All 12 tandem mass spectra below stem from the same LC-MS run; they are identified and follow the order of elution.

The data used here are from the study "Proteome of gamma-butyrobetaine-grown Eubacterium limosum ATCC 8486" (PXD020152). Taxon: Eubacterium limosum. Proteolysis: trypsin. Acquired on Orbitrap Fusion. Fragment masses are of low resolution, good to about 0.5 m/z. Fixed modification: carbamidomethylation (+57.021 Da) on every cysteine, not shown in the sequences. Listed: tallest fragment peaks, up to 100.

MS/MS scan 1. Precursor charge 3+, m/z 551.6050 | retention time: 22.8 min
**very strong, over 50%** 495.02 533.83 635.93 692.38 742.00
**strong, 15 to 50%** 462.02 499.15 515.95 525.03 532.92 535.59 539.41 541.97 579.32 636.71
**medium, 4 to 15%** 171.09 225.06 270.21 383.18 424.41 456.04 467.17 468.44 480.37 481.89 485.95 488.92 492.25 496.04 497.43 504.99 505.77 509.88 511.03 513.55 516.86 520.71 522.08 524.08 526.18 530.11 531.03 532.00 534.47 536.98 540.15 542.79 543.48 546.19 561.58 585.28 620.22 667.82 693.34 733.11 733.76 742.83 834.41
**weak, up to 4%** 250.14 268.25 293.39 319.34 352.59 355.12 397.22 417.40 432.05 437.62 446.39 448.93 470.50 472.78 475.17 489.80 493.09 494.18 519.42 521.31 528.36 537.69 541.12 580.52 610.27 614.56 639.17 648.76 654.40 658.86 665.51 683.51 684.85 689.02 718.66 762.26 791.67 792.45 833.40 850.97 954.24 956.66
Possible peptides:
1. AVVIISHGMCEHSGR: confident, 99%
Formula: C68H113N23O21S2; Backbone bonds with an ion: 6 of 14; Measured neutral mass: 1651.793 Da
Interpreted peaks: 171.09 [b2] | 270.21 [b3] | 383.18 [b4] | 462.02 [y12+++] | 495.02 [y13+++] | 535.59 [y9++] | 579.32 [y10++] | 585.28 [y5] | 635.93 [y11++] | 692.38 [y12++] | 742.00 [y13++]

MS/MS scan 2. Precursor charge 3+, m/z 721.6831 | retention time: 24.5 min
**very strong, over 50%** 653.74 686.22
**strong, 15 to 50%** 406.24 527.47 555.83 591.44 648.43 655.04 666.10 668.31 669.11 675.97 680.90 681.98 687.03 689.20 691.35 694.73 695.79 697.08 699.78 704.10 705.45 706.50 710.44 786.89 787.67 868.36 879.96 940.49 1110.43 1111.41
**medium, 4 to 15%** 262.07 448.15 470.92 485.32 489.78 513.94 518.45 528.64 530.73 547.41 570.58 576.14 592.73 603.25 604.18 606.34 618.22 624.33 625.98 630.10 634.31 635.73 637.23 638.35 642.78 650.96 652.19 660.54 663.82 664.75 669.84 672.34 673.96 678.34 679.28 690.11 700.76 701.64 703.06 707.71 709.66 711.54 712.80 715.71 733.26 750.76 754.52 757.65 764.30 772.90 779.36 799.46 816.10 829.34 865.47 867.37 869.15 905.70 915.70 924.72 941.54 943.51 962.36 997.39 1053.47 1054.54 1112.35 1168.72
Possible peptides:
1. AKDNHGGFIIGGQNYGQGSSR: confident, 99%
Formula: C91H139N31O31; Backbone bonds with an ion: 7 of 20; Measured neutral mass: 2162.027 Da
Interpreted peaks: 262.07 [y2] | 406.24 [y4] | 470.92 [b9++ or b14+++] | 527.47 [b10++ or y10++] | 555.83 [y11++ or b11++] | 591.44 [y6] | 648.43 [b13++] | 663.82 [b20+++] | 705.45 [b14++] | 786.89 [b15++] | 868.36 [y8] | 940.49 [b9] | 1110.43 [y11 or b11]

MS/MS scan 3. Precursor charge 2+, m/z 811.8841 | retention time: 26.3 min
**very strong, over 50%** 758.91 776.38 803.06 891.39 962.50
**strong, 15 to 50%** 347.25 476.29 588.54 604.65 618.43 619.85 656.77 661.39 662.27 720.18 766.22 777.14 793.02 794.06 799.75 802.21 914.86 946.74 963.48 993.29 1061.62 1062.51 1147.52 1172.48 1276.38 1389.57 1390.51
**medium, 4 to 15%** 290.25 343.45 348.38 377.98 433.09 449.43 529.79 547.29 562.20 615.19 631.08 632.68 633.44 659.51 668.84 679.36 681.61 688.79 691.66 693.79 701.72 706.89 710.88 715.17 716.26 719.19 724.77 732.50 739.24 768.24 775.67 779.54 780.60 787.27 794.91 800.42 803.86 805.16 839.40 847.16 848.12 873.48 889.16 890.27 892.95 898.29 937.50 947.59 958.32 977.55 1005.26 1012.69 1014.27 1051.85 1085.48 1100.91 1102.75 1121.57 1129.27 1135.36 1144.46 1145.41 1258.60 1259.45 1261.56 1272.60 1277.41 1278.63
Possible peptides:
1. AIDDM[Oxidation]VADGTAAEISK: confident, 99%
Formula: C66H111N17O28S; Backbone bonds with an ion: 9 of 15; Measured neutral mass: 1621.754 Da
Interpreted peaks: 347.25 [y3] | 476.29 [y4] | 547.29 [y5] | 562.20 [b5] | 618.43 [y6] | 661.39 [b6] | 715.17 [b7-NH3] | 732.50 [b7] | 776.38 [y8] | 803.06 [precursor-H2O++] | 891.39 [y9] | 962.50 [y10] | 963.48 [y10 iso1] | 1061.62 [y11] | 1062.51 [y11 iso1] | 1147.52 [b12] | 1258.60 [b13-H2O] | 1389.57 [b14] | 1390.51 [b14 iso1]

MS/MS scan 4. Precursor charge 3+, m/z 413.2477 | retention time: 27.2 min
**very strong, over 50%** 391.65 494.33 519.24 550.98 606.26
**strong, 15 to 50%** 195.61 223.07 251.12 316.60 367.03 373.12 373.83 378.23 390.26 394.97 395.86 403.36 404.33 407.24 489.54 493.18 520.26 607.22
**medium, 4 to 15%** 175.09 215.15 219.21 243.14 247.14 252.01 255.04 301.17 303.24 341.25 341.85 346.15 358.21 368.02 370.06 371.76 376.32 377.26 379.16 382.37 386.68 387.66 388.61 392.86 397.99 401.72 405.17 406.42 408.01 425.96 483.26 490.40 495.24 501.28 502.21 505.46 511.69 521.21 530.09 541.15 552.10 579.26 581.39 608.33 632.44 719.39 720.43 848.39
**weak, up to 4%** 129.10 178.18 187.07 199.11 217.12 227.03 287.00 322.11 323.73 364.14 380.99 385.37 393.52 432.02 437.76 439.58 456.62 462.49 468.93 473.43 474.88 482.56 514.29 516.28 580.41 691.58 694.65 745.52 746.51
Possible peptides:
1. HILELLESKR: confident, 99%
Formula: C55H96N16O16; Backbone bonds with an ion: 8 of 9; Measured neutral mass: 1236.721 Da
Interpreted peaks: 175.09 [y1] | 195.61 [y3++] | 223.07 [a2] | 251.12 [b2] | 303.24 [y2] | 316.60 [y5++] | 373.12 [y6++] | 390.26 [y3] | 407.24 [precursor-H2O+++] | 493.18 [b4] | 494.33 [y8++] | 501.28 [y4-H2O] | 519.24 [y4] | 520.26 [y4 iso1] | 550.98 [y9++] | 606.26 [b5] | 607.22 [b5 iso1] | 632.44 [y5] | 719.39 [b6] | 745.52 [y6] | 848.39 [b7]

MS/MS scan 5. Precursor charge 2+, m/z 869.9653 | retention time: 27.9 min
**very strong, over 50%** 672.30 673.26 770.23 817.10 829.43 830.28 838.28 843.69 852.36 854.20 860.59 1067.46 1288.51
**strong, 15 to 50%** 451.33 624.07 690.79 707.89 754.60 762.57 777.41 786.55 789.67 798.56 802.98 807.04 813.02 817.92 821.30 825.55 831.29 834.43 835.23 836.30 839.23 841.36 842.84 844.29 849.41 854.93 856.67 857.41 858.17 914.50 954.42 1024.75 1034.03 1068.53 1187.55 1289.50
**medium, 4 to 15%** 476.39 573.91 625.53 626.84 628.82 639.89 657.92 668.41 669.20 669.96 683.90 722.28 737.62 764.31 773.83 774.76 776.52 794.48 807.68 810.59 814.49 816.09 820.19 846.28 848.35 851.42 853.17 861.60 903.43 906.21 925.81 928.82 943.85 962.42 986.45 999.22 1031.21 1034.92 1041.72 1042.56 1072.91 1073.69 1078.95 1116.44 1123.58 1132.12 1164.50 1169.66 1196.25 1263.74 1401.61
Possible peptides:
1. ISHLTDSAEIPVESIK: confident, 99%
Formula: C76H127N19O27; Backbone bonds with an ion: 7 of 15; Measured neutral mass: 1737.916 Da
Interpreted peaks: 451.33 [b4] | 672.30 [y6] | 860.59 [precursor-H2O++] | 914.50 [y8] | 954.42 [b9] | 1067.46 [b10] | 1068.53 [b10 iso1] | 1164.50 [b11] | 1187.55 [y11] | 1288.51 [y12] | 1289.50 [y12 iso1] | 1401.61 [y13]

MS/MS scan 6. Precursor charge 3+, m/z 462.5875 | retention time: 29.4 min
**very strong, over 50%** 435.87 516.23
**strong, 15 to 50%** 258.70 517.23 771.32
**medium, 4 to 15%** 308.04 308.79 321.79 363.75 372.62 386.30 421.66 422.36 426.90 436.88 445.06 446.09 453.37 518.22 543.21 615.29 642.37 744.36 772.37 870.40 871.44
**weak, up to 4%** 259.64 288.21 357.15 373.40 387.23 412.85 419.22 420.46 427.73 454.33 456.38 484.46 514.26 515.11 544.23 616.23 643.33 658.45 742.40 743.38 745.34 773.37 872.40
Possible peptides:
1. KDGEIVEVPMLR: confident, 99%
Formula: C60H104N16O19S; Backbone bonds with an ion: 5 of 11; Measured neutral mass: 1384.741 Da
Interpreted peaks: 258.70 [y4++] | 308.04 [y5++] | 321.79 [b6++] | 372.62 [y6++] | 386.30 [b7++] | 419.22 [y3] | 422.36 [y7++] | 435.87 [b8++] | 516.23 [y4] | 517.23 [y4 iso1] | 615.29 [y5] | 616.23 [y5 iso1] | 642.37 [b6] | 744.36 [y6] | 745.34 [y6 iso1] | 771.32 [b7] | 772.37 [b7 iso1] | 870.40 [b8] | 871.44 [b8 iso1]

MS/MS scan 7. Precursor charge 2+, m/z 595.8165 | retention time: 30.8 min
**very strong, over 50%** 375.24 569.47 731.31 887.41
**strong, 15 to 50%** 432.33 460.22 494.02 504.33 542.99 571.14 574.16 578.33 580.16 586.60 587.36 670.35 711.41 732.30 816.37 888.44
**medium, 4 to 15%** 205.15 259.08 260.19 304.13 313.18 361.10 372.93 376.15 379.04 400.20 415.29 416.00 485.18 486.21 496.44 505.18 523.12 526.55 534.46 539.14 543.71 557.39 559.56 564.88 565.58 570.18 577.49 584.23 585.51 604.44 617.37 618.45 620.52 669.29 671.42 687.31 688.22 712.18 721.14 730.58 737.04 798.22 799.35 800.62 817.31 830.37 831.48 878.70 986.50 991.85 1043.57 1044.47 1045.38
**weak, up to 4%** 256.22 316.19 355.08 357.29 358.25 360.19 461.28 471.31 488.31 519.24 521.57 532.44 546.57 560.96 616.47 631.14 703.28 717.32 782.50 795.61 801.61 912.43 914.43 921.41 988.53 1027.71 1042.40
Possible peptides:
1. FGVGVNLEPMK: confident, 99%
Formula: C54H87N13O15S; Backbone bonds with an ion: 8 of 10; Measured neutral mass: 1189.618 Da
Interpreted peaks: 205.15 [b2] | 304.13 [b3] | 361.10 [b4] | 375.24 [y3] | 376.15 [y3 iso1] | 460.22 [b5] | 461.28 [b5 iso1] | 494.02 [y9++] | 504.33 [y4] | 505.18 [y4 iso1] | 574.16 [b6] | 586.60 [precursor-H2O++] | 617.37 [y5] | 618.45 [y5 iso1] | 669.29 [b7-H2O] | 670.35 [b7-NH3] | 671.42 [b7-NH3 iso1] | 687.31 [b7] | 688.22 [b7 iso1] | 731.31 [y6] | 732.30 [y6 iso1] | 799.35 [b8-NH3] | 816.37 [b8] | 817.31 [b8 iso1] | 830.37 [y7] | 831.48 [y7 iso1] | 887.41 [y8] | 888.44 [y8 iso1] | 986.50 [y9] | 1043.57 [y10]

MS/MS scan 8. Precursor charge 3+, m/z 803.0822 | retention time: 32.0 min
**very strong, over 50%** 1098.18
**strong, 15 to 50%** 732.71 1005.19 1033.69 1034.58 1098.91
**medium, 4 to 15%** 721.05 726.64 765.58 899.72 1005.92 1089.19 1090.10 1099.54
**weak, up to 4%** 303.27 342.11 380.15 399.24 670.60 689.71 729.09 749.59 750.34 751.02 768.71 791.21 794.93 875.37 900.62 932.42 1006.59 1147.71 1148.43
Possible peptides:
1. IVEGPNPLMAELGAGGPATDVDKR: fairly confident, 90%
Formula: C103H171N29O35S; Backbone bonds with an ion: 6 of 23; Measured neutral mass: 2406.225 Da
Interpreted peaks: 399.24 [b4] | 729.09 [y15++] | 732.71 [y22+++] | 765.58 [y23+++] | 899.72 [y18++] | 1005.19 [y20++] | 1033.69 [y21++] | 1089.19 [y22-H2O++] | 1098.18 [y22++] | 1147.71 [y23++]

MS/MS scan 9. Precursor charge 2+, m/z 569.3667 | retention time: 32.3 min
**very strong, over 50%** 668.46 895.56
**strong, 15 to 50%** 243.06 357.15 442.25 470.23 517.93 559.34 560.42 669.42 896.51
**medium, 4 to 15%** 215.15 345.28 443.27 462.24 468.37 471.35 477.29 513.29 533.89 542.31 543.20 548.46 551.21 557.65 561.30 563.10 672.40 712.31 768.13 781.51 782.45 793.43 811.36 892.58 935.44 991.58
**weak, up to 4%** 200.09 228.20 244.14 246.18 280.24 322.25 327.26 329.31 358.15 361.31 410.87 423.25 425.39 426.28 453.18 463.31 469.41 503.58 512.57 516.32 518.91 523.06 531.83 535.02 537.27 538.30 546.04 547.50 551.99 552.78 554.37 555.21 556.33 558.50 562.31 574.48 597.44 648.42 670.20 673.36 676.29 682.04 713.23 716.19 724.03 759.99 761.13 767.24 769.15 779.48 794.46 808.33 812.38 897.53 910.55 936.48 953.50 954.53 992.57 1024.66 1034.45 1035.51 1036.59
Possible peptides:
1. IENIPLIVVK: confident, 99%
Formula: C54H96N12O14; Backbone bonds with an ion: 7 of 9; Measured neutral mass: 1136.719 Da
Interpreted peaks: 215.15 [a2] | 243.06 [b2] | 246.18 [y2] | 327.26 [y3-H2O] | 345.28 [y3] | 357.15 [b3] | 358.15 [b3 iso1] | 442.25 [a4] | 453.18 [b4-NH3] | 470.23 [b4] | 471.35 [b4 iso1] | 554.37 [y5-NH3] | 560.42 [precursor-H2O++] | 668.46 [y6] | 669.42 [y6 iso1] | 781.51 [y7] | 782.45 [y7 iso1] | 793.43 [b7] | 794.46 [b7 iso1] | 892.58 [b8] | 895.56 [y8] | 896.51 [y8 iso1] | 991.58 [b9] | 992.57 [b9 iso1] | 1024.66 [y9]

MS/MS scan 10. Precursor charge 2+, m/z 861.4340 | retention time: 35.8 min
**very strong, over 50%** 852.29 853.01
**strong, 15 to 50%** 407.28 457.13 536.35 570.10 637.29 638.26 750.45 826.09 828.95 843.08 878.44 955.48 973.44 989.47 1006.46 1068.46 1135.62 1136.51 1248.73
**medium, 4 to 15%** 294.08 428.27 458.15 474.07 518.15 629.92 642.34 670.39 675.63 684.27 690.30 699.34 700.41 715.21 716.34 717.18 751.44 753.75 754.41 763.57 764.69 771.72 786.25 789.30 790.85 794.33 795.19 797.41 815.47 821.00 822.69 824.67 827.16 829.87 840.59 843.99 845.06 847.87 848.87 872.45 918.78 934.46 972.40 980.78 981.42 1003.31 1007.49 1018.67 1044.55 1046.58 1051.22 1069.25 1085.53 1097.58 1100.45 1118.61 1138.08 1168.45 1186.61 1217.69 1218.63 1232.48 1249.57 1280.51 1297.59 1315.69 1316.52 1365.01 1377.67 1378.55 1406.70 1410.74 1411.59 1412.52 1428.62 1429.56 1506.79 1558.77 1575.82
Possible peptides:
1. QSEEIEQQITEIFK: confident, 99%
Formula: C75H120N18O28; Backbone bonds with an ion: 12 of 13; Measured neutral mass: 1720.853 Da
Interpreted peaks: 294.08 [y2] | 407.28 [y3] | 457.13 [b4-NH3] | 458.15 [b4-NH3 iso1] | 474.07 [b4] | 536.35 [y4] | 570.10 [b5-NH3] | 637.29 [y5] | 638.26 [y5 iso1] | 699.34 [b6-NH3] | 750.45 [y6] | 751.44 [y6 iso1] | 797.41 [y13++] | 852.29 [precursor-H2O++] | 878.44 [y7] | 955.48 [b8-NH3] | 972.40 [b8] | 989.47 [y8-NH3] | 1006.46 [y8] | 1007.49 [y8 iso1] | 1068.46 [b9-NH3] | 1085.53 [b9] | 1118.61 [y9-NH3] | 1135.62 [y9] | 1136.51 [y9 iso1] | 1168.45 [b10-H2O] | 1186.61 [b10] | 1248.73 [y10] | 1249.57 [y10 iso1] | 1297.59 [b11-H2O] | 1315.69 [b11] | 1316.52 [b11 iso1] | 1377.67 [y11] | 1410.74 [b12-H2O] | 1411.59 [b12-NH3] | 1428.62 [b12] | 1429.56 [b12 iso1] | 1506.79 [y12] | 1558.77 [b13-NH3] | 1575.82 [b13 or y13-H2O]

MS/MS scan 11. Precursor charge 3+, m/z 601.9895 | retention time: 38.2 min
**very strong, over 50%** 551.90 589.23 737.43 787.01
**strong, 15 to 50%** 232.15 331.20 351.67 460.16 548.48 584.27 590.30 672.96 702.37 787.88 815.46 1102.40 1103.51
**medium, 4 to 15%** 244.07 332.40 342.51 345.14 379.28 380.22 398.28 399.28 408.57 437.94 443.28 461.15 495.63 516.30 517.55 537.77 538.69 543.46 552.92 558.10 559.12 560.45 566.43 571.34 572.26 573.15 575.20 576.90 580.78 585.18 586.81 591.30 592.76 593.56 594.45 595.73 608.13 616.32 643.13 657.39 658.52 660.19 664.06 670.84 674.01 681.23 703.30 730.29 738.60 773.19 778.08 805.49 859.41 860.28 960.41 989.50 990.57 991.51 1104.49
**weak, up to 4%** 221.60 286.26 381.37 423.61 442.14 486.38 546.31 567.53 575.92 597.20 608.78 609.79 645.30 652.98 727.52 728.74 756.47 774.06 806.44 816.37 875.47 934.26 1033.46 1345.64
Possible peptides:
1. KGEMITLTDLIEEVGR: confident, 99%
Formula: C77H134N20O27S; Backbone bonds with an ion: 7 of 15; Measured neutral mass: 1802.947 Da
Interpreted peaks: 232.15 [y2] | 331.20 [y3] | 351.67 [y6++] | 460.16 [y4] | 461.15 [y4 iso1] | 516.30 [y9++] | 551.90 [b10++] | 589.23 [y5] | 590.30 [y5 iso1] | 664.06 [b12-H2O++] | 672.96 [b12++] | 702.37 [y6] | 703.30 [y6 iso1] | 737.43 [b13++] | 778.08 [b14-H2O++] | 787.01 [b14++] | 815.46 [y7] | 816.37 [y7 iso1] | 989.50 [b9] | 990.57 [b9 iso1]

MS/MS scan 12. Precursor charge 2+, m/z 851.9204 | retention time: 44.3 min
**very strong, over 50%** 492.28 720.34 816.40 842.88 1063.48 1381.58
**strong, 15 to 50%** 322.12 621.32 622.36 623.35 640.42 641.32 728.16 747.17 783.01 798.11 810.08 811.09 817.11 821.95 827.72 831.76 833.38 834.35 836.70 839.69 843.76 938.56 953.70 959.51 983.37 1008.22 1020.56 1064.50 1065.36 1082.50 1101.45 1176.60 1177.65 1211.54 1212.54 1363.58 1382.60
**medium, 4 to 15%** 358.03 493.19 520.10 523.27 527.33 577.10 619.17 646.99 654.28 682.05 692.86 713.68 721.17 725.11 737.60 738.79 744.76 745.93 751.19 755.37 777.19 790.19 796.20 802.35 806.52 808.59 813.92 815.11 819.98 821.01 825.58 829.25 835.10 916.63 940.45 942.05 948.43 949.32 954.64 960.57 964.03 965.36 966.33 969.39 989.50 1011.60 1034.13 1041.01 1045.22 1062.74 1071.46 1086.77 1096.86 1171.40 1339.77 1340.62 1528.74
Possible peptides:
1. DFTYIDDIVEGIFR: confident, 99%
Formula: C79H115N17O25; Backbone bonds with an ion: 10 of 13; Measured neutral mass: 1701.826 Da
Interpreted peaks: 322.12 [y2] | 492.28 [y4] | 493.19 [y4 iso1] | 621.32 [y5] | 720.34 [y6] | 721.17 [y6 iso1] | 755.37 [b6] | 816.40 [y7-NH3] | 833.38 [y7] | 842.88 [precursor-H2O++] | 948.43 [y8] | 949.32 [y8 iso1] | 965.36 [b8-H2O] | 983.37 [b8] | 1063.48 [y9] | 1064.50 [y9 iso1] | 1082.50 [b9] | 1176.60 [y10] | 1211.54 [b10] | 1339.77 [y11] | 1363.58 [b12-H2O] | 1381.58 [b12] | 1382.60 [b12 iso1] | 1528.74 [b13]